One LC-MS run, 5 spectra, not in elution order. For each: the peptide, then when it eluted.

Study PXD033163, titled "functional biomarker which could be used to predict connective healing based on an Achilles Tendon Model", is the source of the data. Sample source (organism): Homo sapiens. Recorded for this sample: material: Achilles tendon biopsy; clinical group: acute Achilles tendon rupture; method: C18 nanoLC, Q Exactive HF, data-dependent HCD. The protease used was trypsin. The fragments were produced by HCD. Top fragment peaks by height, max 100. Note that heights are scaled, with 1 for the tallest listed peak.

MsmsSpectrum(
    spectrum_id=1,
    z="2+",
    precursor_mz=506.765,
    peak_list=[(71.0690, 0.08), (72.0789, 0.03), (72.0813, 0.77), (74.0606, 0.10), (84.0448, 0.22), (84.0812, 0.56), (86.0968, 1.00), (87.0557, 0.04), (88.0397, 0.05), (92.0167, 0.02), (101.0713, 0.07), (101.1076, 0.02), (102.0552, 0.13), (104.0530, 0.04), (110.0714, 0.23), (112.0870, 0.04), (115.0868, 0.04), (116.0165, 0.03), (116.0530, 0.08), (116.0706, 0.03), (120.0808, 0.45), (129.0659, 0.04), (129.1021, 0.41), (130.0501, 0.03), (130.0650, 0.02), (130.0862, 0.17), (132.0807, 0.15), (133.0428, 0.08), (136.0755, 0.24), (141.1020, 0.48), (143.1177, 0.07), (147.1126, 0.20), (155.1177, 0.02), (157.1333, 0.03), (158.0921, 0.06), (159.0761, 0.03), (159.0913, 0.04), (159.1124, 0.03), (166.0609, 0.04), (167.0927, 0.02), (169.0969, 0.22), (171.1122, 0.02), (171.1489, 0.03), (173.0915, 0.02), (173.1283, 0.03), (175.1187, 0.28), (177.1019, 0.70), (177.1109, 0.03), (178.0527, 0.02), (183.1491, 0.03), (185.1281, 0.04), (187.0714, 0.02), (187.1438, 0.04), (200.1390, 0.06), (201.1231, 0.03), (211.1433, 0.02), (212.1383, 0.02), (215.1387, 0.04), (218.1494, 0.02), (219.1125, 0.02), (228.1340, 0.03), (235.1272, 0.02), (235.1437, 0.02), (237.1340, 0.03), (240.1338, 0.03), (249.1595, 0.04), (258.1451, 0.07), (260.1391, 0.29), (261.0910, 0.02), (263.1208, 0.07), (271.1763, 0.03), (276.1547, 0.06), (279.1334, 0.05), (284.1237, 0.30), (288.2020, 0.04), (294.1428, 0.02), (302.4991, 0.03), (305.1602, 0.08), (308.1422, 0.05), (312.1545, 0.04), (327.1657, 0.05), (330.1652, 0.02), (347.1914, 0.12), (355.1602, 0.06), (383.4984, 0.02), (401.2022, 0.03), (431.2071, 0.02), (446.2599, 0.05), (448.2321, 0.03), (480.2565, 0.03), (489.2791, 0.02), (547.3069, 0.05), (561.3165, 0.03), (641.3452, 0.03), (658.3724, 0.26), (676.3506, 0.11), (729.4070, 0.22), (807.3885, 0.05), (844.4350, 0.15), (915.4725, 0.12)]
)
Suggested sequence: PADAPLC[+57.0215]LR
Chance of being right: 99%
Other candidates: none found
Peak annotations: imm. L/I (86.10); imm. D (88.04); imm. R-NH3 (112.09); imm. C(cam) (133.04); a2 (141.10); y1-NH3 (158.09); b2 (169.10); y1 (175.12); y2-NH3 (271.18); b3 (284.12); y2 (288.20); a4 (327.17); b4 (355.16); y3-NH3 (431.21); y3 (448.23); y4 (561.32); y5-NH3 (641.35); y5 (658.37); y6 (729.41); y7 (844.44); y8 (915.47)
RT (min): 33.4

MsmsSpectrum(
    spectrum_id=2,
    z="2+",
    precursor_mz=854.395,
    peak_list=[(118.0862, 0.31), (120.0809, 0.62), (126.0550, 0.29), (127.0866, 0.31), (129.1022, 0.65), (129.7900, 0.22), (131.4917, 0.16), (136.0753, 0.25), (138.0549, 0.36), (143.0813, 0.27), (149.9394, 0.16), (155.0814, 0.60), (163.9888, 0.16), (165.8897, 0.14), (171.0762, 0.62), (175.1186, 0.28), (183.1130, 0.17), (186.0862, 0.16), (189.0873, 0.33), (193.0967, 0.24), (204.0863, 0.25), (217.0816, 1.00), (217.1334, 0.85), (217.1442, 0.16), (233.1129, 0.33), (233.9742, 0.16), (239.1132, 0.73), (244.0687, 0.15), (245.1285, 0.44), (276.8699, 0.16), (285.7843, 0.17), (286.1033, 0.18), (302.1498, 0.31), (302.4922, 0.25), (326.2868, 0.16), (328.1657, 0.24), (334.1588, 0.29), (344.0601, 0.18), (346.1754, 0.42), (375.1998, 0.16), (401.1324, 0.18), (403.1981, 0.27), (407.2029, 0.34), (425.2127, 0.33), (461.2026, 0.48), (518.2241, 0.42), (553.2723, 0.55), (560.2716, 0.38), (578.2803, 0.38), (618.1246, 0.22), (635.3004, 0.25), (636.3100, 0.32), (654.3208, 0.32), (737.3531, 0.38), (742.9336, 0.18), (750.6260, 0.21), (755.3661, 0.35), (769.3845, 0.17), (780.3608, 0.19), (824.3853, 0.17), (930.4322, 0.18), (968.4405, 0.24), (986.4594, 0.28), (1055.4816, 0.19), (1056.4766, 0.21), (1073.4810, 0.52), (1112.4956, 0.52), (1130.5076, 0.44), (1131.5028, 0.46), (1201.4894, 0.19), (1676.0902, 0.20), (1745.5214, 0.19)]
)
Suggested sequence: HTSVQTTSSGSGPFTDV
Chance of being right: 99%
Other candidates: none found
Peak annotations: y1 (118.09); imm. F (120.08); y2 (233.11); b2 (239.11); internal GPF (302.15); internal PFT-H2O (328.17); y3 (334.16); internal PFT (346.18); internal GPFT (403.20); b4-H2O (407.20); b4 (425.21); internal PFTD (461.20); b5 (553.27); y5-H2O (560.27); y5 (578.28); y6 (635.30); b6-H2O (636.31); b6 (654.32); b7-H2O (737.35); b7 (755.37); b8-H2O (824.39); b10-H2O (968.44); b10 (986.46); b11-H2O (1055.48); b11-H2O M+1 (1056.48); b11 (1073.48); b12-H2O (1112.50); b12 (1130.51); b12 M+1 (1131.50)
RT (min): 35.8

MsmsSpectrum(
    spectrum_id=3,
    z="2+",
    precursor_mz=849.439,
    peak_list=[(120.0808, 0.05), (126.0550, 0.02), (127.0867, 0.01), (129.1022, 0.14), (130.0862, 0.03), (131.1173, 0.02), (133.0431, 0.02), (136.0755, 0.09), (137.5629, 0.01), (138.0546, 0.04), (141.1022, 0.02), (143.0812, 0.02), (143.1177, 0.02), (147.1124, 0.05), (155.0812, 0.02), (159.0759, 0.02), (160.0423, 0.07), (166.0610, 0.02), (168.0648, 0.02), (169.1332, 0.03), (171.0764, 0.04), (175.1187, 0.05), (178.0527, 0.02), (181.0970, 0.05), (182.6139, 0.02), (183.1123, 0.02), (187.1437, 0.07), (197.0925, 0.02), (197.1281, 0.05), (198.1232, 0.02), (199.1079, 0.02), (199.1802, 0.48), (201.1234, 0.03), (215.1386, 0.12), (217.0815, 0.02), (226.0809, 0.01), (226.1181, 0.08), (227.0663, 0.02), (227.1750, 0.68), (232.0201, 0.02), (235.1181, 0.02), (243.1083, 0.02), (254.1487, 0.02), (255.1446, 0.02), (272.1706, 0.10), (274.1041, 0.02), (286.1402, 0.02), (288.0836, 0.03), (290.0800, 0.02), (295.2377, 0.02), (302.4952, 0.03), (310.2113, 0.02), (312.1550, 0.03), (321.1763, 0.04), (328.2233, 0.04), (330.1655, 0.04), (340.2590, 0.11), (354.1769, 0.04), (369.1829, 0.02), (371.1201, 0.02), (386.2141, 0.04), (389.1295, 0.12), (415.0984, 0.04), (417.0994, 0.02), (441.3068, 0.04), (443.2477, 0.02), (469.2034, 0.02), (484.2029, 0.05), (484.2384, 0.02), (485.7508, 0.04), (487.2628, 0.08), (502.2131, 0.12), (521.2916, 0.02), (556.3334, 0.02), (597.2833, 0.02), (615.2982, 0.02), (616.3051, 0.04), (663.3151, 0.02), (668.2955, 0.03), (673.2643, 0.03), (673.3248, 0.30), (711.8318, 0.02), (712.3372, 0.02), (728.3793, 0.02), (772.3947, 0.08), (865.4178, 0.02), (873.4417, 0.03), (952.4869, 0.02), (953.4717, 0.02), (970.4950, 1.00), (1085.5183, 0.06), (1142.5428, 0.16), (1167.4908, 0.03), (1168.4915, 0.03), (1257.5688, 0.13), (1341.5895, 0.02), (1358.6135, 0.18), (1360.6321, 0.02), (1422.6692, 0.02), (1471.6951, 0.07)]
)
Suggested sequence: ILLTDGDPTVGETNPR
Chance of being right: 99%
Other candidates: none found
Peak annotations: y1 (175.12); internal PT-H2O (181.10); internal TV-H2O (183.11); internal LT-CO (187.14); internal LT-H2O (197.13); internal PT (199.11); a2 (199.18); internal TV (201.12); internal LT (215.14); internal TD (217.08); b2 (227.18); y2-NH3 (255.14); y2 (272.17); internal TDG (274.10); internal VGE (286.14); internal DGD (288.08); internal LLT-H2O (310.21); internal LTD-H2O (312.16); internal LLT (328.22); internal LTD (330.17); b3 (340.26); y3 (386.21); internal TDGD (389.13); b4 (441.31); internal LLTD (443.25); internal PTVGE (484.24); y9++ (485.75); y4 (487.26); b5 (556.33); y5 (616.31); y6 (673.32); b7 (728.38); y7 (772.39); y8 (873.44); y9-H2O (952.49); y9-NH3 (953.47); y9 (970.50); y10 (1085.52); y11 (1142.54); y12 (1257.57); y13-NH3 (1341.59); y13 (1358.61); y14 (1471.70)
RT (min): 46.6

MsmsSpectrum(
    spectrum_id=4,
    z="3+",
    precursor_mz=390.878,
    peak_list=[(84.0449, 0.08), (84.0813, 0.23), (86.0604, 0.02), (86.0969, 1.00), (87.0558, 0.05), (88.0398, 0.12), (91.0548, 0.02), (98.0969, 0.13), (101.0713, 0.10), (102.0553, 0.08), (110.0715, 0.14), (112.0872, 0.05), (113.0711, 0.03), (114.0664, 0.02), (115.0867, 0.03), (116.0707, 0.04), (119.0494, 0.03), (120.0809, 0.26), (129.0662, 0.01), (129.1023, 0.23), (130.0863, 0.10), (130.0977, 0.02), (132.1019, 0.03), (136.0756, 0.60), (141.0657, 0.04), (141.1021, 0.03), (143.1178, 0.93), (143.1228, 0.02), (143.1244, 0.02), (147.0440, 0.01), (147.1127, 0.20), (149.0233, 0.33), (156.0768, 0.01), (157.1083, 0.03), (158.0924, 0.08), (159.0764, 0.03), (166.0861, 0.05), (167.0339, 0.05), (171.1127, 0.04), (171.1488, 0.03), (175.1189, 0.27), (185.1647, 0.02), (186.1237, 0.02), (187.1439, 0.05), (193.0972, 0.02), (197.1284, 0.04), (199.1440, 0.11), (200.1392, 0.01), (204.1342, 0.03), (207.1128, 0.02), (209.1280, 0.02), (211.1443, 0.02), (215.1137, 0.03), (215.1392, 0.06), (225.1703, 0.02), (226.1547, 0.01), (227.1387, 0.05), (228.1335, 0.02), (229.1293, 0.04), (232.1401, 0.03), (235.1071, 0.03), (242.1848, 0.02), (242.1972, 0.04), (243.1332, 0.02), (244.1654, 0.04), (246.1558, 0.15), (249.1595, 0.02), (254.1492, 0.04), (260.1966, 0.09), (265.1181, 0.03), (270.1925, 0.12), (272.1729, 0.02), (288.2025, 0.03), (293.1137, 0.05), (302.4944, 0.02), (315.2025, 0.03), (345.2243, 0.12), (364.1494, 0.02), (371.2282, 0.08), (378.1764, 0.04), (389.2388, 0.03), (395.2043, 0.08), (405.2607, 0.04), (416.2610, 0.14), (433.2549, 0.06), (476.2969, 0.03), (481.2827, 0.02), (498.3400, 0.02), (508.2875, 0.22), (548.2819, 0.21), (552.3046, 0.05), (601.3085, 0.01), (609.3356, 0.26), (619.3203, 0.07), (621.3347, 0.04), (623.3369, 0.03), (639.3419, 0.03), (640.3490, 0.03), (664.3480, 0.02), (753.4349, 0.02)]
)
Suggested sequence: RLYDAYELK
Chance of being right: 99%
Other candidates: none found
Peak annotations: imm. E-H2O (84.04); imm. K-NH3 (84.08); imm. L/I (86.10); imm. D (88.04); imm. E (102.06); imm. R-NH3 (112.09); y1-H2O (129.10); y1-NH3 (130.09); imm. Y (136.08); y1 (147.11); y2-H2O (242.18); a2 (242.20); y2 (260.20); b2 (270.19); internal AYE (364.15); y3-H2O (371.23); y3 (389.24); a3 (405.26); b3 (433.25); b4 (548.28); y4 (552.30); b5-H2O (601.31); b5 (619.32); y5 (623.34)
RT (min): 29.1

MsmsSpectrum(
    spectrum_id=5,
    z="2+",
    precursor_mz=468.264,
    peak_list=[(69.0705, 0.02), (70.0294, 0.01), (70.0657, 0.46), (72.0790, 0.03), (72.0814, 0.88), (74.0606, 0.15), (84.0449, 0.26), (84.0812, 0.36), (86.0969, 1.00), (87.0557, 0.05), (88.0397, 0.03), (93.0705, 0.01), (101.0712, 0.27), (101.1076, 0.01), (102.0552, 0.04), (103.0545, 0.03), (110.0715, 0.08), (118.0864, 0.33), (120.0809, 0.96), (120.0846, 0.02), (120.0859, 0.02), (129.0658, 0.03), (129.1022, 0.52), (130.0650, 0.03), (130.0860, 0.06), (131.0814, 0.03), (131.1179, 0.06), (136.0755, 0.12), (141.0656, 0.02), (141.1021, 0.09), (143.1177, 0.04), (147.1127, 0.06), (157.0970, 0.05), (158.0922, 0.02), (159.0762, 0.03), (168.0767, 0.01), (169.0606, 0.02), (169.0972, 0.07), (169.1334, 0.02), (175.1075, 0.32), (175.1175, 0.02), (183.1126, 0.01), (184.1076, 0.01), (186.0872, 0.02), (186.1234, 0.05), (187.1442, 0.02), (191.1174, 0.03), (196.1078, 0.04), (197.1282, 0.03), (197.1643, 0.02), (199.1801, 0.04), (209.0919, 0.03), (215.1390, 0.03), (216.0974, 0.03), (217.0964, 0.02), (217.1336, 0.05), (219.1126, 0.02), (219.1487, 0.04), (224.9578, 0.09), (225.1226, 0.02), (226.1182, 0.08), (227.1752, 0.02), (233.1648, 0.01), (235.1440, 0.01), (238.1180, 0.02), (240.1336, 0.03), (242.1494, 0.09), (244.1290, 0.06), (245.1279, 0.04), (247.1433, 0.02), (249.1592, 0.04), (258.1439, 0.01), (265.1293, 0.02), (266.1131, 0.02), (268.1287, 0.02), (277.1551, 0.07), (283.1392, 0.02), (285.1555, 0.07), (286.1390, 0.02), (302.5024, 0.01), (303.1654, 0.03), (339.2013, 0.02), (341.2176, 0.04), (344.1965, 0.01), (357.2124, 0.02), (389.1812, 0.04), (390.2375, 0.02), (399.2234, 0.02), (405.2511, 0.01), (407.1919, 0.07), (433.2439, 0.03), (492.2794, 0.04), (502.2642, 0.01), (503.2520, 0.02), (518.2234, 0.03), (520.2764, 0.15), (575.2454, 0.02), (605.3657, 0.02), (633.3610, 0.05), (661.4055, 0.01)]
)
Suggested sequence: DKYILQGV
Chance of being right: 99%
Other candidates: none found
Peak annotations: imm. V (72.08); imm. Q-NH3 (84.04); imm. K-NH3 (84.08); imm. L/I (86.10); a1 (88.04); imm. Q (101.07); imm. K (101.11); y1 (118.09); imm. Y (136.08); y2-H2O (157.10); y2 (175.11); b2-H2O (226.12); b2 (244.13); y3-H2O (285.16); y3-NH3 (286.14); y3 (303.17); b3-H2O (389.18); internal YIL (390.24); y4-NH3 (399.22); internal KYI (405.25); b3 (407.19); a4 (492.28); b4-H2O (502.26); b4-NH3 (503.25); b4 (520.28); a5 (605.37); b5 (633.36)
RT (min): 45.7